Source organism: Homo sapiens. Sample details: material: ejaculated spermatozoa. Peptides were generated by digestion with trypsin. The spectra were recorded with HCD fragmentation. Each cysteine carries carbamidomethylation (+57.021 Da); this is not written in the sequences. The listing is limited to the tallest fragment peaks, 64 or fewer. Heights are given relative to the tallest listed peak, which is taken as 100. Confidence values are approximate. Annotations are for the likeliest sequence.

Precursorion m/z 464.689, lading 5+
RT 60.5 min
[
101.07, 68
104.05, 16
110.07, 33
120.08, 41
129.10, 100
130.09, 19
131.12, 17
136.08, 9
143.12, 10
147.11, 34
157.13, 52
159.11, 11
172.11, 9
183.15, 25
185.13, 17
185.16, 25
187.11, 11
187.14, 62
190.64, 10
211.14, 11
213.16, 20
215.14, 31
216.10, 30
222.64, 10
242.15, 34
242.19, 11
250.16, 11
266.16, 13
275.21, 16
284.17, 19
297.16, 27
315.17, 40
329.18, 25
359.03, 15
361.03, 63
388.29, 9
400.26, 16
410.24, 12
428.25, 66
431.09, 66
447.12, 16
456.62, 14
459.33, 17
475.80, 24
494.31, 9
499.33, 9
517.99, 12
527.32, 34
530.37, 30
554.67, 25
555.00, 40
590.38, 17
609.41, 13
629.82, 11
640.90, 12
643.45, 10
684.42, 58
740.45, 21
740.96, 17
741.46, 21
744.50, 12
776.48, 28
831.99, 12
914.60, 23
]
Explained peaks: 101.07 (immonium Q); 110.07 (immonium H); 129.10 (y1-H2O); 130.09 (y1-NH3); 147.11 (y1); 159.11 (a2); 187.11 (b2); 275.21 (y2); 297.16 (b3-H2O); 315.17 (b3); 329.18 (internal-SQL); 388.29 (y3); 400.26 (a4); 410.24 (b4-H2O); 428.25 (b4); 456.62 (y13+++); 459.33 (y4); 494.31 (y14+++); 517.99 (y15+++); 527.32 (b5); 530.37 (y5); 590.38 (y11++); 640.90 (y12++); 643.45 (y6); 684.42 (y13++); 740.96 (y14++); 741.46 (y14++ iso1); 744.50 (y7); 776.48 (y15++); 831.99 (y16-NH3++); 914.60 (y9)
Interpretation: VSQLVLQAISTHKGLTLAALKK
Match confidence: high, 99%
Elemental formula: C105H187N29O29 | Monoisotopic mass: 2318.4050 Da | Share of listed intensity explained: 51% | Protein: Testis-specific H1 histone (H1-7, Q75WM6) | Protein positions: 60-81 | Organism: Homo sapiens | Order not fixed by the main ion series: V1-S2, L6-Q7, H12-K13, G14-L15